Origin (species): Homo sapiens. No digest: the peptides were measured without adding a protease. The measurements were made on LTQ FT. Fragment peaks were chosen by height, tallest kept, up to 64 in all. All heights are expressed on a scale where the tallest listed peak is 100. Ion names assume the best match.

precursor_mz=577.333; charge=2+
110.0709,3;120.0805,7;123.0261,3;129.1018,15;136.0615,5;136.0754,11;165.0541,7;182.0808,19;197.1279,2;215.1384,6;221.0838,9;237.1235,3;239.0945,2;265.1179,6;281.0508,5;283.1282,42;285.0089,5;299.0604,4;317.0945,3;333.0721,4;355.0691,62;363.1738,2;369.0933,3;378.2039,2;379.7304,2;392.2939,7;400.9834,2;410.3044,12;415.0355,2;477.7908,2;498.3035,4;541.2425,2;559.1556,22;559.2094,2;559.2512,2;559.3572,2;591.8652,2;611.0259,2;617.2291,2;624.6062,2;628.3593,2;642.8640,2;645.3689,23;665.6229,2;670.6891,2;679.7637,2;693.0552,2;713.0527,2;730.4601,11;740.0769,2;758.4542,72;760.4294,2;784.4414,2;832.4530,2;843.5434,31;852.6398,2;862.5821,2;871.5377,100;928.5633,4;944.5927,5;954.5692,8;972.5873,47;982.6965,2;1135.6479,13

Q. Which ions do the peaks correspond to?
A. 182.0808 is y1 +Y, 283.1282 is y2 +T, 498.3035 is b4, 645.3689 is b5 +F, 758.4542 is b6 +L, 379.7304 is b6(2+), 871.5377 is b7 +I, 972.5873 is b8 +T, 265.1179 is y2-18, 378.2039 is y3-18, 954.5692 is b8-18, 477.7908 is b8-18(2+), 730.4601 is a6, 843.5434 is a7, 944.5927 is a8, 197.1279 is internal IT-18, 215.1384 is internal IT, 120.0805 is imm. F, 136.0754 is imm. Y

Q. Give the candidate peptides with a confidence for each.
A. RLVEFLITY
Certainty: 0.99

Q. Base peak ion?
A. m/z 871.5377 corresponds to b7, i.e. the first 7 residues (RLVEFLI), charge 1+.

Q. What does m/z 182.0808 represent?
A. The peak at m/z 182.0808 is y1: the last residue (Y), charge 1+.

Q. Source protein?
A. Rho GTPase-activating protein 29 (ARHGAP29, Q52LW3), residues 873 to 881.